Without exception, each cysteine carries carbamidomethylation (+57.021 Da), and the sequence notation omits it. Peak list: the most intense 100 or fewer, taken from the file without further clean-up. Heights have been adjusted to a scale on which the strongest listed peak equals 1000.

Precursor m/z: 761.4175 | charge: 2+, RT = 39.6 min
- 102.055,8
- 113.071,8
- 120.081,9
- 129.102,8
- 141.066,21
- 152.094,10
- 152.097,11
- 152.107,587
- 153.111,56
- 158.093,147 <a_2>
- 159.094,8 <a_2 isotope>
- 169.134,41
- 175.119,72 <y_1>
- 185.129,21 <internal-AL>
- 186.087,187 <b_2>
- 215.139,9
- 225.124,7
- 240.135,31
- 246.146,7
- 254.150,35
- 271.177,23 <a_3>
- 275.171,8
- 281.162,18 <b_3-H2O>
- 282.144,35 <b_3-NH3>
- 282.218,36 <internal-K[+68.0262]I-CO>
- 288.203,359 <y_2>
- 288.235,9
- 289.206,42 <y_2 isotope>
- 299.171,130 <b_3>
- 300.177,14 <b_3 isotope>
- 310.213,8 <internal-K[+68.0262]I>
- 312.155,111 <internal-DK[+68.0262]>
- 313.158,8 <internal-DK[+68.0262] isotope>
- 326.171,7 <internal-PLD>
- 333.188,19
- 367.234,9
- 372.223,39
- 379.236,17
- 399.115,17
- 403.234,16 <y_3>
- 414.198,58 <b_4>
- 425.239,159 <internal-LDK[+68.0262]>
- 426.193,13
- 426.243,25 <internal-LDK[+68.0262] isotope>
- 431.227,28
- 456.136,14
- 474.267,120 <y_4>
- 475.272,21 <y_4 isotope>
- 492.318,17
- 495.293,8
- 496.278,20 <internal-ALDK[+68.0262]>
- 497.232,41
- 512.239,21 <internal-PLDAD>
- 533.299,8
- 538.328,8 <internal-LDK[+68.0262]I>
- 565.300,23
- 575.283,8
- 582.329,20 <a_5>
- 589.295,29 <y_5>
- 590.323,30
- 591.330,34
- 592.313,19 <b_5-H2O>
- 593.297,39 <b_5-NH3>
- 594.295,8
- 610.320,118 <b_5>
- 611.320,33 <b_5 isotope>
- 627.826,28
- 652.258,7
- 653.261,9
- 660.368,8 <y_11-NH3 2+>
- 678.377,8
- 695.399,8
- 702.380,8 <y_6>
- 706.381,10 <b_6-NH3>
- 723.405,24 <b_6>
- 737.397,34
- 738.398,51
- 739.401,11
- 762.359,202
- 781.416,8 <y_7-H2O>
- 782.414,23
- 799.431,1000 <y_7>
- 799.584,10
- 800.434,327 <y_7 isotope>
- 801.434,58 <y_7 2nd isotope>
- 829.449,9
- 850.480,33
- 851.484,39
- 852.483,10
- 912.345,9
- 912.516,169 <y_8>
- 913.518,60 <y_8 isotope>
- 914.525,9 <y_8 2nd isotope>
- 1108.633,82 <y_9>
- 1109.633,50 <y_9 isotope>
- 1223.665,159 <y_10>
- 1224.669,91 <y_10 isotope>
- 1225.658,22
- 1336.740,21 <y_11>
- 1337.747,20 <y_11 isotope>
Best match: NALDK[+68.0262]IPLDADLR
Confidence in the match: 0.99
Modified residues: crotonylation on K5
Precursor error: +0.4 ppm
Bonds covered: 11 of 12

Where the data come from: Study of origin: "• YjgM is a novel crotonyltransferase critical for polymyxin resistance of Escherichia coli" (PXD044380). The sample comes from Escherichia coli. The sample was digested using trypsin. The measurements used Q Exactive as the mass spectrometer and HCD for fragmentation.